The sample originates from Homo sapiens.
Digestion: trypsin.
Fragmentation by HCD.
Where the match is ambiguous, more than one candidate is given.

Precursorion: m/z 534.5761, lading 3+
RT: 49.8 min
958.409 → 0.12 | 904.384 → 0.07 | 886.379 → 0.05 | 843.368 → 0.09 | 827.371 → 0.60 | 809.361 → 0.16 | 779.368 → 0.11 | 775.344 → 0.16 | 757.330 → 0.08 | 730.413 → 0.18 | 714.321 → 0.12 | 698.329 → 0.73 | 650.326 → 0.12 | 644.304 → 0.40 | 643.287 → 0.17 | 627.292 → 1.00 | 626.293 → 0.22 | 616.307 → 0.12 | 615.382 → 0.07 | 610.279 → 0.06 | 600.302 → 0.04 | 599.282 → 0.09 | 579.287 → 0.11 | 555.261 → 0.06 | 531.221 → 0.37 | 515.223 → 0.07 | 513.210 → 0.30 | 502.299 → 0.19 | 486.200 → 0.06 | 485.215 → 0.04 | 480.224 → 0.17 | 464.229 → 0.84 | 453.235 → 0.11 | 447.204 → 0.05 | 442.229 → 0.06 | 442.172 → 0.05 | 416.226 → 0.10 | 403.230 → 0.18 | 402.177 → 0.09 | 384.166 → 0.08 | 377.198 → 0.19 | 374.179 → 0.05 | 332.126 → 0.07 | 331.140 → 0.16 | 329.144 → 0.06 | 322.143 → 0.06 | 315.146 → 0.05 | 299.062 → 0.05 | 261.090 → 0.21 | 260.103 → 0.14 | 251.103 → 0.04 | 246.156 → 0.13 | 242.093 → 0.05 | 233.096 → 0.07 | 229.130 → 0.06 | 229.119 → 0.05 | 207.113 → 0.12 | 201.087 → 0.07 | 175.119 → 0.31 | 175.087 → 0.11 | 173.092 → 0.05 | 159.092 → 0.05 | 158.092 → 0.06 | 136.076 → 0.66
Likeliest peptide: W(ox)GAAEIMEAYSMAR (confident)
Calculated mass: 1600.7014 Da
Precursor error: +3.2 ppm
Share of listed intensity explained: 76%
Source protein: Voltage-gated potassium channel subunit beta-3 (KCNAB3, O43448)
Organism: Homo sapiens
Fragment matches: 175.12 [y1 +R], 246.16 [y2 +A], 377.20 [y3 +M], 464.23 [y4 +S], 627.29 [y5 +Y], 698.33 [y6 +A], 827.37 [y7 +E], 958.41 [y8 +M], 260.10 [b2 +W(ox)G], 331.14 [b3 +A], 402.18 [b4 +A], 531.22 [b5 +E], 644.30 [b6 +I], 775.34 [b7 +M], 904.38 [b8 +E], 158.09 [y1-NH3], 229.13 [y2-NH3], 447.20 [y4-NH3], 809.36 [y7-H2O], 242.09 [b2-H2O], 384.17 [b4-H2O], 513.21 [b5-H2O], 626.29 [b6-H2O], 757.33 [b7-H2O], 886.38 [b8-H2O], 175.09 [a1], 374.18 [a4], 616.31 [a6], 173.09 [int(AE-CO)], 201.09 [int(AE)], 233.10 [int(ME-CO)], 251.10 [int(YS)], 261.09 [int(ME)], 322.14 [int(AYS)], 329.14 [int(GAAE)], 332.13 [int(MEA)], 136.08 [immonium Y], 159.09 [immonium W]